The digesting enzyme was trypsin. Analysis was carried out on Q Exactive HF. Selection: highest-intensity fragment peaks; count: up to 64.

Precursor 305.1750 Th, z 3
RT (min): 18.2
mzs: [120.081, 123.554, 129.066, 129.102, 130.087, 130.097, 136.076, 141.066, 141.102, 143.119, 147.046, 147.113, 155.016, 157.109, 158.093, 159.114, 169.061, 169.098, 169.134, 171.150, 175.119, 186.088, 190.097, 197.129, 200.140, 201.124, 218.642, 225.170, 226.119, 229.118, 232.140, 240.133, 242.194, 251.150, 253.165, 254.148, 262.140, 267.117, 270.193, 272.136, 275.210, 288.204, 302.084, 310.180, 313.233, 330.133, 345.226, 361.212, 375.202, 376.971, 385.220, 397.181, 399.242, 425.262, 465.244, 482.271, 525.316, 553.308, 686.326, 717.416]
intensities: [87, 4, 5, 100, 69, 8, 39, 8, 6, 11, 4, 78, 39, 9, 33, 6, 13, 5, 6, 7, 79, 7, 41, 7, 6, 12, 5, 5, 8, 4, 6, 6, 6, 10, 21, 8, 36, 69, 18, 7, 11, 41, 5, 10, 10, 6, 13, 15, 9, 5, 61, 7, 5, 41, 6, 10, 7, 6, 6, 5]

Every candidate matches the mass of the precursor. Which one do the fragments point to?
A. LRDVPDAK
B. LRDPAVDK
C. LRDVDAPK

Best fit: B

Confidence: very strong
Marked peaks: 129.102 = y1-H2O | 147.113 = y1 | 130.087 = y1-NH3 | 385.220 = b3 | 262.140 = y2 | 253.165 = b2-NH3 | 270.193 = b2 | 361.212 = y3 | 482.271 = b4 | 375.202 = b7-H2O^2 | 525.316 = a5 | 465.244 = b4-NH3 | 242.194 = a2 | 553.308 = b5